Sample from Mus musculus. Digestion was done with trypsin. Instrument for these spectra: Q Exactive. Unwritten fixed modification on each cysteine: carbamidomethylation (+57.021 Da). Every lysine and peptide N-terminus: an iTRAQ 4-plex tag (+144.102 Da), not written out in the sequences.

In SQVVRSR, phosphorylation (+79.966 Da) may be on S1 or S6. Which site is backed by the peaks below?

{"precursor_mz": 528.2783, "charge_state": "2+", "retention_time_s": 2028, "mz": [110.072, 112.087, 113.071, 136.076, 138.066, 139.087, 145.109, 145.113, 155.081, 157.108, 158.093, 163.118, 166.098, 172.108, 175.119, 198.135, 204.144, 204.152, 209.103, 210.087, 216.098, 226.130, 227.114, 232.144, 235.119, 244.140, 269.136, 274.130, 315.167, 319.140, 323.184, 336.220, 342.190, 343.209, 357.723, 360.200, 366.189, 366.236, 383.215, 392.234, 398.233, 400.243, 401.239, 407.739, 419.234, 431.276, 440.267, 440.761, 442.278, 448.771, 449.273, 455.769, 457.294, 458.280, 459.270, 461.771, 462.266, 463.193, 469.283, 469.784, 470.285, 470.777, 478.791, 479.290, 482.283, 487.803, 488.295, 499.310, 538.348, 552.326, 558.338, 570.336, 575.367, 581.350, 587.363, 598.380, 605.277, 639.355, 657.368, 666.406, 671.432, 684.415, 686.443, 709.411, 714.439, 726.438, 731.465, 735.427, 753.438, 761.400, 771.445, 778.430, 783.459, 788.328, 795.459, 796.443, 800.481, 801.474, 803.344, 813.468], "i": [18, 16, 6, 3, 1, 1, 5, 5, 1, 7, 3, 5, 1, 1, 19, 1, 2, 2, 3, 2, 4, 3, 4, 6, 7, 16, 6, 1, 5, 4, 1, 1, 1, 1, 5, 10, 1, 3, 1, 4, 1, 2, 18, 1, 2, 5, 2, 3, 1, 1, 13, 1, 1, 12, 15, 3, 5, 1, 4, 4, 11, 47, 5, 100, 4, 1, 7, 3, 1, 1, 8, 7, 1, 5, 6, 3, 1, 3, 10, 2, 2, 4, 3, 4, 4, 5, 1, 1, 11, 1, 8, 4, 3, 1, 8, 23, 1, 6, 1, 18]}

The modification is placed on S6, which gives SQVVRS[Phospho]R. Checked against b2 at 360.200, b3 at 459.270 and b4 at 558.338: S6 fits, no fit for S1.

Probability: 0.99
Peak annotations: 479.290: precursor-H3PO4^2, 175.119: y1, 112.087: immonium R-NH3, 244.140: y2-H3PO4, 459.270: b3, 360.200: b2, 558.338: b4, 157.108: y1-H2O, 232.144: b1, 145.109: tag ion, 357.723: b5^2, 431.276: a3, 726.438: y6-H3PO4, 392.234: b6-H3PO4^2, 714.439: b5, 499.310: y4-H3PO4, 783.459: b6-H3PO4, 686.443: a5, 158.093: y1-NH3, 598.380: y5-H3PO4, 400.243: y3-H3PO4, 204.144: a1, 342.190: b2-H2O